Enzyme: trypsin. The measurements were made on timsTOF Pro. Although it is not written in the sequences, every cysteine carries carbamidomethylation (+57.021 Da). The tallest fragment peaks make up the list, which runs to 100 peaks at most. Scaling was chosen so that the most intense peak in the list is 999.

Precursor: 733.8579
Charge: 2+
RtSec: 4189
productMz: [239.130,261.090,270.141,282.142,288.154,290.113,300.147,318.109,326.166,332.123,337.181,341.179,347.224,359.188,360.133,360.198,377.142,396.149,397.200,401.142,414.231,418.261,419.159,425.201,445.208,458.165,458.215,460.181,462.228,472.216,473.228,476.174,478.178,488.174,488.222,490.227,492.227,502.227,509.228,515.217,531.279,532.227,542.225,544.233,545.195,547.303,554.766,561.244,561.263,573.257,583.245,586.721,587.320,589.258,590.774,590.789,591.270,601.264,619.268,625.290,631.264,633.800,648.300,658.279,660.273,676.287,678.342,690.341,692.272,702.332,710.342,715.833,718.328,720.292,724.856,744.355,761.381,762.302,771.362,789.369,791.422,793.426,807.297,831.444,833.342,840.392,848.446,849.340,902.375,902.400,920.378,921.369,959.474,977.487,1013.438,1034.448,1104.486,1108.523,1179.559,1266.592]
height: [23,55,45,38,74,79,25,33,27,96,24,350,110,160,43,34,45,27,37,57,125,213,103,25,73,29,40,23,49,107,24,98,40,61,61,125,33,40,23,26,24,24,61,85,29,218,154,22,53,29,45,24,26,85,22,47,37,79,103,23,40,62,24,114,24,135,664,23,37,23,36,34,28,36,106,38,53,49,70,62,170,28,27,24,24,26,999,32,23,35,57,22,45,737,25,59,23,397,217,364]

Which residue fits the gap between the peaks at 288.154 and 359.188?
Gap 71.034: alanine (A), residue mass 71.037.

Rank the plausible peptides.
  SISAMEGIMEALSK: 0.99

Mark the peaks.
848.45 = y8; 977.49 = y9; 678.34 = y6; 1108.52 = y10; 1266.59 = y12; 341.18 = b4-H2O; 547.30 = y5; 1179.56 = y11; 418.26 = y4; 791.42 = y7; 359.19 = b4; 554.77 = y10 2+; 676.29 = b7; 490.23 = b5; 658.28 = b7-H2O; 347.22 = y3; 472.22 = b5-H2O; 724.86 = precursor-H2O 2+; 619.27 = b6; 332.12 = internal AME; 601.26 = b6-H2O; 290.11 = internal SAM; 288.15 = b3; 445.21 = internal IMEA; 771.36 = b8-H2O; 789.37 = b8; 633.80 = y12 2+; 261.09 = internal ME; 761.38 = a8; 270.14 = b3-H2O; 959.47 = y9-H2O; 591.27 = a6; 902.40 = b9-H2O; 318.11 = internal MEG; 625.29 = y12-NH3 2+; 690.34 = y13 2+

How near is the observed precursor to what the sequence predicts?
A theoretical m/z of 733.8651 puts the error at -9.8 ppm.

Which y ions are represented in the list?
y3, y4, y5, y6, y7, y8, y9, y10, y11, y12 and y13.